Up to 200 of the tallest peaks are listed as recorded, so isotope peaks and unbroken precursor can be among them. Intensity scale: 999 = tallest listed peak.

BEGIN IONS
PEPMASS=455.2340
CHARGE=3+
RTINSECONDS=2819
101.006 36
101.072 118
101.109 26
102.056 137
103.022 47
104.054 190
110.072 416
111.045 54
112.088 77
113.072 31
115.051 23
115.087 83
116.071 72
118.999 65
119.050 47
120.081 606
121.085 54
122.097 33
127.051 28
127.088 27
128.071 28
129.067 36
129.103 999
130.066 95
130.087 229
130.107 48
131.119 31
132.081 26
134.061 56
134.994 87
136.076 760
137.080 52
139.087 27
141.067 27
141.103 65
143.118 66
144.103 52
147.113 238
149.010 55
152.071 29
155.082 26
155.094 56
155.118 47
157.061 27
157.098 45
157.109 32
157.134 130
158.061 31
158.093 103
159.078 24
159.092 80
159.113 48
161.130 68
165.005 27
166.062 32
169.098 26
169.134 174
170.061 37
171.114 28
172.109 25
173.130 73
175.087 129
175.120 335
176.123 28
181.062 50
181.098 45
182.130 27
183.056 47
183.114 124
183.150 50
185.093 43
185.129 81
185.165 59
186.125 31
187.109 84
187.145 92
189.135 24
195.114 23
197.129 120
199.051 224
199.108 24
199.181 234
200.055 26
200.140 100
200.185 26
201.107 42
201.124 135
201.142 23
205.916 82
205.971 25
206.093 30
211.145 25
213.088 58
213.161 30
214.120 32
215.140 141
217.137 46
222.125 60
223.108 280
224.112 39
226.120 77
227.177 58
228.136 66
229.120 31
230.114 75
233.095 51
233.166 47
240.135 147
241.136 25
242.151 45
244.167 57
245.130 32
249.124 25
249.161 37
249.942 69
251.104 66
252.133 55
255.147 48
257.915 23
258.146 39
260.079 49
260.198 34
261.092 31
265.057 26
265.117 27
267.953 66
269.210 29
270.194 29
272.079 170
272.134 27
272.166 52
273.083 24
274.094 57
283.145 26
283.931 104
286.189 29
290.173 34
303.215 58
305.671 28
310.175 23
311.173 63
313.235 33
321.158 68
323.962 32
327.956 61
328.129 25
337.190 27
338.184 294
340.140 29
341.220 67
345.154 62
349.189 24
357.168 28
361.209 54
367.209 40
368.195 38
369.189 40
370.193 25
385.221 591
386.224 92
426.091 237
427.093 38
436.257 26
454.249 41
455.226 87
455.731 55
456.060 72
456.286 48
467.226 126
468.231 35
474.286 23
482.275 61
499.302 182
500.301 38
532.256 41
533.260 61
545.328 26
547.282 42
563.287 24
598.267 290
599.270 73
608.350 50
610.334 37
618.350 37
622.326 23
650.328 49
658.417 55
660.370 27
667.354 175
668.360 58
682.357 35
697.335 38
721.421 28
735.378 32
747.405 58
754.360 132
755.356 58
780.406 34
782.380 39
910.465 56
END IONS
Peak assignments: 136.076 immonium Y, 385.221 b3, 175.120 y1, 338.184 y2, 598.267 y4, 104.054 immonium M, 667.354 b6, 102.056 immonium E, 754.360 y6, 467.226 y3, 101.072 immonium Q, 158.093 y1-17, 386.224 b3 13C, 112.088 immonium R-17, 599.270 y4 13C, 321.158 y2-17, 482.275 b4, 755.356 y6 13C, 668.360 b6 13C, 137.080 immonium Y 13C, 650.328 b6-17, 367.209 b3-18, 697.335 y5, 368.195 b3-17, 610.334 b5, 468.231 y3 13C, 157.109 y1-18, 270.194 b2, 305.671 b5^2+, 176.123 y1 13C, 127.088 b2-17^2+
Match: RIDPQGVMEYR [99%]
Mods: none
Calculated monoisotopic mass: 1362.6714 Da
Error: +6.4 ppm
Share of listed intensity explained: 27%
Cleavages seen: 9 of 10
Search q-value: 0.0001
Order not shown by the fragments: R1-I2

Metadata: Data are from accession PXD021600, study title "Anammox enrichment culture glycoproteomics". Species listed for the study: Candidatus Kuenenia stuttgartensis and Candidatus Brocadia sapporoensis. Conditions of this sample: material: enrichment culture biomass. Digestion protease: trypsin. Note that the data were acquired on Q Exactive with HCD fragmentation.